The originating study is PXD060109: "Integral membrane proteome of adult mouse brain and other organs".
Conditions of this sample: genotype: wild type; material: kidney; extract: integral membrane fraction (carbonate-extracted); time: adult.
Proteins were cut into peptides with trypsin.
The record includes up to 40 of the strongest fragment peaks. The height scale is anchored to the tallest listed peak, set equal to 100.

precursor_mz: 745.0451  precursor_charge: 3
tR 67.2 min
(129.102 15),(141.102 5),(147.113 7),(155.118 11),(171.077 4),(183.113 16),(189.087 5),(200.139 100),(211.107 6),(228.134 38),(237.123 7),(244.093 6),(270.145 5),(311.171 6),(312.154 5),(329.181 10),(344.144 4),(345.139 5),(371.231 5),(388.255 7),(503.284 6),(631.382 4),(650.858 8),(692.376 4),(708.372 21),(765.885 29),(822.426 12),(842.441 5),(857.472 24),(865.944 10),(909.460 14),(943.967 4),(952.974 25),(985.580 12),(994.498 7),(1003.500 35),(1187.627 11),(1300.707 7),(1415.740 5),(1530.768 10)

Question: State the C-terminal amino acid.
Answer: That is lysine (K).

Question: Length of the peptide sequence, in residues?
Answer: It contains 20 residues.

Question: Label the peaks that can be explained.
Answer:
m/z 147.113: y1
m/z 388.255: y3
m/z 503.284: y4
m/z 631.382: y5
m/z 857.472: y7
m/z 1187.627: y10
m/z 1300.707: y11
m/z 650.858: y11^2+
m/z 1415.740: y12
m/z 708.372: y12^2+
m/z 1530.768: y13
m/z 765.885: y13^2+
m/z 822.426: y14^2+
m/z 865.944: y15^2+
m/z 909.460: y16^2+
m/z 952.974: y17^2+
m/z 1003.500: y18^2+
m/z 228.134: b2
m/z 329.181: b3
m/z 129.102: y1-H2O
m/z 371.231: y3-NH3
m/z 943.967: y17-H2O^2+
m/z 994.498: y18-H2O^2+
m/z 211.107: b2-NH3
m/z 311.171: b3-H2O
m/z 312.154: b3-NH3
m/z 200.139: a2
m/z 171.077: int. TS-H2O
m/z 189.087: int. TS
m/z 244.093: int. DQ
m/z 344.144: int. LN(deam)D

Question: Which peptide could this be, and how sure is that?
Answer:
  NLTSSSLN(deam)DISDKPEKDQLK | confident

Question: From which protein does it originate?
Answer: Electrogenic sodium bicarbonate cotransporter 1 (Slc4a4, O88343), residues 252 to 271.

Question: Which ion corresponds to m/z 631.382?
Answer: You are looking at y5 at m/z 631.382, which corresponds to the last 5 residues (KDQLK), charge 1+.

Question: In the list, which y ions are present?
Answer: y1, y3, y4, y5, y7, y10, y11, y12, y13, y14, y15, y16, y17 and y18.

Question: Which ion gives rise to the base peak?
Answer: The ion observed at m/z 200.139 is a2. It represents the first 2 residues (NL), charge 1+, minus CO.